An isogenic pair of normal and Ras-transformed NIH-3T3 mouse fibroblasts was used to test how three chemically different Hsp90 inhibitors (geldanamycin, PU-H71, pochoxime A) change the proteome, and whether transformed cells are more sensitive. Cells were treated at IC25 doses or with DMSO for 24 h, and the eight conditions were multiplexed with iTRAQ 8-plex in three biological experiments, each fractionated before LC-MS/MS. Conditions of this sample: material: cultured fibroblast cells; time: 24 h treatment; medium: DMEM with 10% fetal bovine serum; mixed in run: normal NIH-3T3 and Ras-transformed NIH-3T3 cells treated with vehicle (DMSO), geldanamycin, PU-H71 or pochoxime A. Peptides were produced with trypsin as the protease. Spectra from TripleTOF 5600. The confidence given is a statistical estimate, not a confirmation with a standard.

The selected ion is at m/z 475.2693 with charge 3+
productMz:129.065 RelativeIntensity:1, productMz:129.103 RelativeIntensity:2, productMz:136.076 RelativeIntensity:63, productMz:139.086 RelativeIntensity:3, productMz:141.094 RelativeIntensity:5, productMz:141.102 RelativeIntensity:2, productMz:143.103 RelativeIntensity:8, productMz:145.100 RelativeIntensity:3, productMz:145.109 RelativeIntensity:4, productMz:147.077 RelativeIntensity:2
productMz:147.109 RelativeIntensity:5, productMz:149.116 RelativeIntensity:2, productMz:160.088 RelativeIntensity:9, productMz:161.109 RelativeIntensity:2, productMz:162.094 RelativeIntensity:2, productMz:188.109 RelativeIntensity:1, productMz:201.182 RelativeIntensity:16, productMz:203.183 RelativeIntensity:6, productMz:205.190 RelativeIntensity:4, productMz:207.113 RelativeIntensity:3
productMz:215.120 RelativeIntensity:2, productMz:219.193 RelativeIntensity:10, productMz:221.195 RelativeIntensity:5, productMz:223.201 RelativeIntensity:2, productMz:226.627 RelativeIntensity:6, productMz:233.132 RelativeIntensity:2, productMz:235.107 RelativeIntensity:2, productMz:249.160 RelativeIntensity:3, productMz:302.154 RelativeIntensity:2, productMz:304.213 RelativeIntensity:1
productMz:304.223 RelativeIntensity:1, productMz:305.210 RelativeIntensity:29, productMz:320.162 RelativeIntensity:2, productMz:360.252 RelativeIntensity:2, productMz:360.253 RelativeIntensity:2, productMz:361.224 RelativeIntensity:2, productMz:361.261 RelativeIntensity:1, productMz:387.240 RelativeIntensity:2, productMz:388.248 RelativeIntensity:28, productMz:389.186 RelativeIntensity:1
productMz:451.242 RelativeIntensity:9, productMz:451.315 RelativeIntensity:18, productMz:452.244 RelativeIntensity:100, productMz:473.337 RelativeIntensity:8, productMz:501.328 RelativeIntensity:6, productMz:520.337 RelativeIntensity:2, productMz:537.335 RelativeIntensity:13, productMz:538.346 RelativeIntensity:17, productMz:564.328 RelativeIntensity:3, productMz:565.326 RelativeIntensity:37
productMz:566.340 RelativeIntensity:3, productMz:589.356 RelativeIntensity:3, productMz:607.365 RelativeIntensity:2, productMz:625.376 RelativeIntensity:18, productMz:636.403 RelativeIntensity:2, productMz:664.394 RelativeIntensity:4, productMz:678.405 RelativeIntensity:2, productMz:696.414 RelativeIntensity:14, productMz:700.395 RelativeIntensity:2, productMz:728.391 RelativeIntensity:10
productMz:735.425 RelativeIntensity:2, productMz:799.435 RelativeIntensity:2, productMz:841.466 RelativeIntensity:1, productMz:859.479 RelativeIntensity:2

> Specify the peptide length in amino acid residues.
It contains 7 residues.

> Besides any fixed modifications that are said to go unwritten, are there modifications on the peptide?
Yes. On the peptide: an iTRAQ 8-plex tag on the N-terminus, oxidation on M1 and an iTRAQ 8-plex tag on K7.

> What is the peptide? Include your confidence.
[iTRAQ8plex]-M[Oxidation]IYASSK[iTRAQ8plex]
Certainty: 0.99

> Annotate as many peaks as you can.
136.08,imm(Y)
207.11,internal-YA-CO
235.11,internal-YA
305.21,whole tag
451.32,y1+
452.24,b1+
501.33,b2-CH4SO+
520.34,y2-H2O+
537.34,a2+
538.35,y2+
565.33,b2+
607.37,y3-H2O+
625.38,y3+
664.39,b3-CH4SO+
678.41,y4-H2O+
696.41,y4+
700.40,a3+
728.39,b3+
735.43,b4-CH4SO+
841.47,y5-H2O+
859.48,y5+